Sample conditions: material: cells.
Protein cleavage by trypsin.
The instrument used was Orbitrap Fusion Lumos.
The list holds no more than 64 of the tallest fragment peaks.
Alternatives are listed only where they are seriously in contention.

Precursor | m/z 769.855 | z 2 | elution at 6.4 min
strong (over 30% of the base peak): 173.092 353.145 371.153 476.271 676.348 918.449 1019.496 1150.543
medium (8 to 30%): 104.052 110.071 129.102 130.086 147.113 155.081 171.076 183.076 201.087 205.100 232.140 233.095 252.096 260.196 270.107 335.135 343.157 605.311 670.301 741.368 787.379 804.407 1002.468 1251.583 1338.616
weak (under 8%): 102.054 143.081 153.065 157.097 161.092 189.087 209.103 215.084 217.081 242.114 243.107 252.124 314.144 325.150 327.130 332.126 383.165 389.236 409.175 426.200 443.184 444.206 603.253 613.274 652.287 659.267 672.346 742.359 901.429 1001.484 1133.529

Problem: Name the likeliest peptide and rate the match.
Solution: EASTMTNQAESEIK
Chance of being right: 99%

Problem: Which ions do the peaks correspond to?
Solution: 147.113 = y1, 260.196 = y2, 389.236 = y3, 476.271 = y4, 605.311 = y5, 676.348 = y6, 804.407 = y7, 918.449 = y8, 1019.496 = y9, 1150.543 = y10, 1251.583 = y11, 1338.616 = y12, 201.087 = b2, 129.102 = y1-H2O, 130.086 = y1-NH3, 787.379 = y7-NH3, 901.429 = y8-NH3, 1001.484 = y9-H2O, 1002.468 = y9-NH3, 183.076 = b2-H2O, 270.107 = b3-H2O, 371.153 = b4-H2O, 102.054 = a1, 173.092 = a2, 161.092 = internal-ST-CO, 171.076 = internal-ST-H2O, 189.087 = internal-ST, 205.100 = internal-TM-CO, 215.084 = internal-TM-H2O, 217.081 = internal-ES, 233.095 = internal-TM, 243.107 = internal-NQ, 314.144 = internal-NQA, 443.184 = internal-NQAE, 104.052 = imm. M

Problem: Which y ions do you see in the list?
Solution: y1, y2, y3, y4, y5, y6, y7, y8, y9, y10, y11 and y12.

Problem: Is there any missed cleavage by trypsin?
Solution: It has none.

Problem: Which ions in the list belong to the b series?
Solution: b2.